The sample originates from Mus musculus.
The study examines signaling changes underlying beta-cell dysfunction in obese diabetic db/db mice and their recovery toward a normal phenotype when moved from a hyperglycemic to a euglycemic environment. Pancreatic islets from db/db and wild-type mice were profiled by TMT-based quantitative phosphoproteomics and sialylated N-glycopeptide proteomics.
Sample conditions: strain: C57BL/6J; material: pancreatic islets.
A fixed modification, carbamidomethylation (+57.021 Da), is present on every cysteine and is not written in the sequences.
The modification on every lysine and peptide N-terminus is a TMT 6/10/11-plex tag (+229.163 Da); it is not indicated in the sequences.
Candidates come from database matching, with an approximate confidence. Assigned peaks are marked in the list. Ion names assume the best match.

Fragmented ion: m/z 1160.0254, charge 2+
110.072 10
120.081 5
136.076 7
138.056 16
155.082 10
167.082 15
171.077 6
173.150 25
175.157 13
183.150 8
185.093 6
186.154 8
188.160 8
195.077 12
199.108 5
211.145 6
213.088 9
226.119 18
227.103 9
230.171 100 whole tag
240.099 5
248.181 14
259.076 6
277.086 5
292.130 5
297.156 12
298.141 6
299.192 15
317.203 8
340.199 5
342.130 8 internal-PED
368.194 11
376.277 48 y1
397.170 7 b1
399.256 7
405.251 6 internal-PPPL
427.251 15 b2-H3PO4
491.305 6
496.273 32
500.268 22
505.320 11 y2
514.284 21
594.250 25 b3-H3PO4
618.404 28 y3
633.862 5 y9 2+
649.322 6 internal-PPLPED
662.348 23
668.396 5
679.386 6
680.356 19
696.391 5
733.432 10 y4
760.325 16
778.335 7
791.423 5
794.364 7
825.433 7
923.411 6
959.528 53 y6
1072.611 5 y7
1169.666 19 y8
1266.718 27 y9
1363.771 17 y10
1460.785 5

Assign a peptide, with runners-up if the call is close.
{"S[Phospho]QS[Phospho]PS[Phospho]PPPLPEDLEK": "confident"}

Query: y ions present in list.
y1, y2, y3, y4, y6, y7, y8, y9 and y10.